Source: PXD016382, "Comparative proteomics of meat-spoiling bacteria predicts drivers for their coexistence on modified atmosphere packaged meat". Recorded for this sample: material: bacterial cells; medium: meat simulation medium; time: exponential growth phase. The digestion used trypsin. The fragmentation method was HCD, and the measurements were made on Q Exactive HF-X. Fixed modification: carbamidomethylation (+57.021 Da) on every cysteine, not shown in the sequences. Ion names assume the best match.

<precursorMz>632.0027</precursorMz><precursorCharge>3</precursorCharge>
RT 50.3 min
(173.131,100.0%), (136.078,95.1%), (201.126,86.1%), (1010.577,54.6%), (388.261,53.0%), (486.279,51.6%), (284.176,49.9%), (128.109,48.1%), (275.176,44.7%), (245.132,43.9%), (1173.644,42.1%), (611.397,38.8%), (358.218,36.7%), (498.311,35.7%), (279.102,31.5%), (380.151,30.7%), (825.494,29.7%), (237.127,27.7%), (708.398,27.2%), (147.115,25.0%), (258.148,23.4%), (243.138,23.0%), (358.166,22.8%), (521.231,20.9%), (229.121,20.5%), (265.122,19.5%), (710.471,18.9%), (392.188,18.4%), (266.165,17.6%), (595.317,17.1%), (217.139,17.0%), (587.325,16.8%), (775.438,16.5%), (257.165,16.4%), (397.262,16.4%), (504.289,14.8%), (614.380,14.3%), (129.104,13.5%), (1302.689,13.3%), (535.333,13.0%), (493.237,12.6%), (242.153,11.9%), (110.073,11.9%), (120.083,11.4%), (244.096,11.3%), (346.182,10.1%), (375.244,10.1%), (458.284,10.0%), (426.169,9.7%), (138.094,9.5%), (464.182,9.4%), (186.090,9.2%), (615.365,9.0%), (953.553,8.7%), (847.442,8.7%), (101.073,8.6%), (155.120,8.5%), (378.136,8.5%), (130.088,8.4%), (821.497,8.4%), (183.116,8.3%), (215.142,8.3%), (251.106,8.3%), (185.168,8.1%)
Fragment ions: 147.12 = y(1) +K, 284.18 = y(2) +H, 397.26 = y(3) +I, 498.31 = y(4) +T, 611.40 = y(5) +L, 710.47 = y(6) +V, 825.49 = y(7) +D, 953.55 = y(8) +Q, 1010.58 = y(9) +G, 1173.64 = y(10) +Y, 587.33 = y(10)++, 1302.69 = y(11) +E, 847.44 = y(14)++ +YDL, 201.13 = b(2) +VT, 129.10 = y(1)-H2O, 130.09 = y(1)-NH3, 266.17 = y(2)-H2O, 183.12 = b(2)-H2O, 346.18 = b(3)-H2O, 173.13 = a(2), 186.09 = internal GQ, 215.14 = internal LT, 229.12 = internal DL, 237.13 = internal TY-CO, 243.14 = internal LE, 244.10 = internal QD, 251.11 = internal YD-CO, 265.12 = internal TY, 279.10 = internal YD, 358.17 = internal DLE, 380.15 = internal TYD, 392.19 = internal YDL, 464.18 = internal YGQD, 493.24 = internal TYDL, 521.23 = internal YDLE, 101.07 = immonium Q, 110.07 = immonium H, 136.08 = immonium Y
Putative IDs:
1. VTYDLEYGQDVLTIHK	secure
Mods: none
Precursor mass error: +18.1 ppm
Bonds covered: 12 of 15
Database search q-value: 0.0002
Protein match: Adenine phosphoribosyltransferase (apt, A0A1D2L5C2)
Protein positions: 93-108
Protein's organism: Brochothrix thermosphacta
Precursor neutral mass: 1892.986 Da